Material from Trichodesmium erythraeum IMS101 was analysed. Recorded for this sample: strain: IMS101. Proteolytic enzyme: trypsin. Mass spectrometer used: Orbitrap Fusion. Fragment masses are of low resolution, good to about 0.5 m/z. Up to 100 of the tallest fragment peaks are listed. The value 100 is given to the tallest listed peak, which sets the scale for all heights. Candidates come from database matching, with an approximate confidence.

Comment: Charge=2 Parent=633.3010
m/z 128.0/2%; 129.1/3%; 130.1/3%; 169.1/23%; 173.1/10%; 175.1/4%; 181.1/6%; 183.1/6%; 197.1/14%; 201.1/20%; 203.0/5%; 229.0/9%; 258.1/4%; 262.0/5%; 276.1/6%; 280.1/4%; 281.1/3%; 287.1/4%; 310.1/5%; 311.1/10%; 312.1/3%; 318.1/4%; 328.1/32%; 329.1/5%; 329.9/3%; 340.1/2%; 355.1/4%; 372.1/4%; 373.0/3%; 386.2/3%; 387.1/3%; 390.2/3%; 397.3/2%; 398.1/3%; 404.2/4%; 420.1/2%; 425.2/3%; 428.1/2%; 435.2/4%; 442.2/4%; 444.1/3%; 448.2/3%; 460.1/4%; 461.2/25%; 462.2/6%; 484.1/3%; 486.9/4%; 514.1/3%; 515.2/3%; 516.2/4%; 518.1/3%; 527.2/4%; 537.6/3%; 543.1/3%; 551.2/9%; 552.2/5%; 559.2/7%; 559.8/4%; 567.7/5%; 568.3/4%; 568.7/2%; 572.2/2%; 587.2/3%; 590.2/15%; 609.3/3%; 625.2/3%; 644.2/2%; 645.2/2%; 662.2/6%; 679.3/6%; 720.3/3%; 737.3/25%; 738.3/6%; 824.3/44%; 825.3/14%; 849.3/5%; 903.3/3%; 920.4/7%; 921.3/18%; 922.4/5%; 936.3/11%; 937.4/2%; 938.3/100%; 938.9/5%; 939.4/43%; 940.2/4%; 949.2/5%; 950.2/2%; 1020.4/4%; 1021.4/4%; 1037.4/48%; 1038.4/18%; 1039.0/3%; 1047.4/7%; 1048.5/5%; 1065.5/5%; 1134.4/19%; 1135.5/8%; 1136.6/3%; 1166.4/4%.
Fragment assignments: y1 +R 175.1; y2 +S 262.0; y3 +Q 390.2; y4 +A 461.2; y5 +E 590.2; y6 +F 737.3; y7 +S 824.3; y8 +N 938.3; y9 +V 1037.4; y10 +P 1134.4; b2 +MP 229.0; b3 +V 328.1; b4 +N 442.2; y3-H2O 372.1; y4-NH3 444.1; y5-H2O 572.2; y6-NH3 720.3; y8-H2O 920.4; y8-NH3 921.3; y9-NH3 1020.4; b3-H2O 310.1; b3-NH3 311.1; b4-NH3 425.2; a2 201.1; y4 iso1 462.2; y6 iso1 738.3; y7 iso1 825.3; y8-NH3 iso1 922.4; y9 iso1 1038.4; y10 iso1 1135.5
Hits:
  MPVNSFEAQSR 99%
PTMs: none; Formula: C53H84N16O18S; Monoisotopic mass: 1264.5870 Da; Precursor error: +0.3 ppm; Explained intensity: 57%; Backbone bonds with an ion: 10 of 10; Protein: DNA gyrase subunit A (gyrA, Q10X34); Residues: 522-532; Order not shown by the fragments: none